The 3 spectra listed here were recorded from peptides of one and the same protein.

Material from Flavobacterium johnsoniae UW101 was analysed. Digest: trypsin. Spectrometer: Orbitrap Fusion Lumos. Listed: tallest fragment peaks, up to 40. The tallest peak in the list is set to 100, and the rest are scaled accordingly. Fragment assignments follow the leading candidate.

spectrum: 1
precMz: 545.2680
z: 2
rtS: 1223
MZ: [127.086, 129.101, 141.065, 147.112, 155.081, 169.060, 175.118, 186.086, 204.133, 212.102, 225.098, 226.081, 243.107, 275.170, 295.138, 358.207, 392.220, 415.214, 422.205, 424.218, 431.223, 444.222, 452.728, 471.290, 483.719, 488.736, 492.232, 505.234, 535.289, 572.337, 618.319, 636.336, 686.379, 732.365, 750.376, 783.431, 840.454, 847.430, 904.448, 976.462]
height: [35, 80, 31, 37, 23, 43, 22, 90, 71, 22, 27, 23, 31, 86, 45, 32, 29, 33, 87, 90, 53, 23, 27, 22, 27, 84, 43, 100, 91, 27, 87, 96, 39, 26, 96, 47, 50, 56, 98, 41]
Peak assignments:
127.086,int(GP-CO)
129.101,y1-H2O
147.112,y1
155.081,int(GP)
169.060,b2-NH3
186.086,b2
204.133,y2
212.102,int(PN)
225.098,b3-H2O
226.081,b3-NH3
243.107,b3
275.170,y3
358.207,y4-CH4SO
392.220,y8-CH4SO++
415.214,y8-H2O++
422.205,y4
424.218,y8++
452.728,y9++
471.290,y5-CH4SO
535.289,y5
572.337,y6-CH4SO
618.319,y6-H2O
636.336,y6
686.379,y7-CH4SO
732.365,y7-H2O
750.376,y7
783.431,y8-CH4SO
840.454,y9-CH4SO
847.430,y8
904.448,y9
Possible peptides:
#1 ANGPNTLM[+15.9949]AGK [99%]

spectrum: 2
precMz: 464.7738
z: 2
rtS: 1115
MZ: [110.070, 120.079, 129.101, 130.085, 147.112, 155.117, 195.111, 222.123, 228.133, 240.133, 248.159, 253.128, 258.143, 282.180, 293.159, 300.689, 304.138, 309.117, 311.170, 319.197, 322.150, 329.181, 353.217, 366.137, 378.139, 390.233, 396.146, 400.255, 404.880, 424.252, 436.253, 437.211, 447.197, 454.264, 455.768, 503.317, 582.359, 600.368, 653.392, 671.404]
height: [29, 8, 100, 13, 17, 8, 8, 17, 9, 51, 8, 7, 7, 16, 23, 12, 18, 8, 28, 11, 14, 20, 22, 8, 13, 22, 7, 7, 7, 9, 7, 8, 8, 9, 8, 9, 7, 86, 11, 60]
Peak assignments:
129.101,y1-H2O
130.085,y1-NH3
147.112,y1
240.133,b2-H2O
248.159,y2
258.143,b2
282.180,int(APL)
300.689,y6++
311.170,b3-H2O
319.197,y3
329.181,b3
353.217,int(APLA)
390.233,y4
400.255,y8++
454.264,int(PLAAT)
455.768,precursor-H2O++
503.317,y5
582.359,y6-H2O
600.368,y6
653.392,y7-H2O
671.404,y7
Possible peptides:
#1 EKAPLAATK [99%]

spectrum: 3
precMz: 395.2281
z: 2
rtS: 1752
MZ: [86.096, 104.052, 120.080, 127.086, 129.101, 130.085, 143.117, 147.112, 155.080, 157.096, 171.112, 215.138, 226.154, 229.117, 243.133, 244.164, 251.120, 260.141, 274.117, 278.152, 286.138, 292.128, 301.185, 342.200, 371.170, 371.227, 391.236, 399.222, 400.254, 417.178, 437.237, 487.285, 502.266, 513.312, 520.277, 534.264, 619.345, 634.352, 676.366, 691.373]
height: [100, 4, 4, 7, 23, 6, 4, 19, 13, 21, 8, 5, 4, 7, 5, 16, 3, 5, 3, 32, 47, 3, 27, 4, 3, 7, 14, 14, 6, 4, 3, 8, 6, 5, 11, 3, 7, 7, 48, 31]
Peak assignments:
86.096,immonium L/I
104.052,immonium M
129.101,y1-H2O
130.085,y1-NH3
143.117,a2
147.112,y1
157.096,int(GV)
171.112,b2
215.138,int(EI-CO)
229.117,int(VE)
243.133,int(EI)
260.141,y2-H2O
278.152,y2
286.138,int(GVE)
342.200,int(VEI)
371.227,a4
391.236,y3
399.222,b4
502.266,y4-H2O
520.277,y4
619.345,y5
676.366,y6
Possible peptides:
#1 IGVEIMK [99%]

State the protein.
Glutathione hydrolase proenzyme (Fjoh_4506, A5FBB1).

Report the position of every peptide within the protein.
IGVEIMK (43-49), EKAPLAATK (97-105), ANGPNTLMAGK (183-193).

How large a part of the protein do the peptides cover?
27 of 560 residues; coverage 5%.